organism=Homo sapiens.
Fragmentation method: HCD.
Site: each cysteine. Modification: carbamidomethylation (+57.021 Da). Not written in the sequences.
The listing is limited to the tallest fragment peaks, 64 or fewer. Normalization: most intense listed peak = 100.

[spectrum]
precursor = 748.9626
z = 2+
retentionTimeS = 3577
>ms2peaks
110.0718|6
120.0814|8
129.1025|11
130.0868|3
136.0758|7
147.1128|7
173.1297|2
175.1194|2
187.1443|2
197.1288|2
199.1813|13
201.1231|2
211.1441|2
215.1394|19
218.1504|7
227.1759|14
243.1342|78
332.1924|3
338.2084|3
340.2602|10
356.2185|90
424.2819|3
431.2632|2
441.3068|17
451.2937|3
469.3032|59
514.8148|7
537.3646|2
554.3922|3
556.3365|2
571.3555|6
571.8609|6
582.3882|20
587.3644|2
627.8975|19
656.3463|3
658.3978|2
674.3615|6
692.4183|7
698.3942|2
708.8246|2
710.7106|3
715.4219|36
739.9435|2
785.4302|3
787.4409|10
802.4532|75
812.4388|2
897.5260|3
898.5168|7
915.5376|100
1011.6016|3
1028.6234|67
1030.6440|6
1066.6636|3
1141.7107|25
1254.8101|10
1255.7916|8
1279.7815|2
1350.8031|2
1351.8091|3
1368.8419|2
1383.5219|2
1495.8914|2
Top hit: IELLILSGARVNAK
How sure: high, 99%
Modifications: none; Bond coverage: 13 of 13
Assignments: y1 +K (147.1128) | y2 +A (218.1504) | y3 +N (332.1924) | y4 +V (431.2632) | y5 +R (587.3644) | y6 +A (658.3978) | y7 +G (715.4219) | y8 +S (802.4532) | y9 +L (915.5376) | y10 +I (1028.6234) | y10++ (514.8148) | y11 +L (1141.7107) | y11++ (571.3555) | y12++ +L (627.8975) | y13++ +E (692.4183) | b2 +IE (243.1342) | b3 +L (356.2185) | b4 +L (469.3032) | b5 +I (582.3882) | b10 (1066.6636) | b12 +VN (1279.7815) | b13 +A (1350.8031) | y1-H2O (129.1025) | y1-NH3 (130.0868) | y2-NH3 (201.1231) | y7-NH3 (698.3942) | y8-NH3 (785.4302) | y9-H2O (897.5260) | y9-NH3 (898.5168) | y10-NH3 (1011.6016) | b3-H2O (338.2084) | b4-H2O (451.2937) | a2 (215.1394) | a4 (441.3068) | a5 (554.3922) | internal LL-CO (199.1813) | internal LL (227.1759) | internal LLI (340.2602) | y11++ isotope (571.8609) | b13 isotope (1351.8091)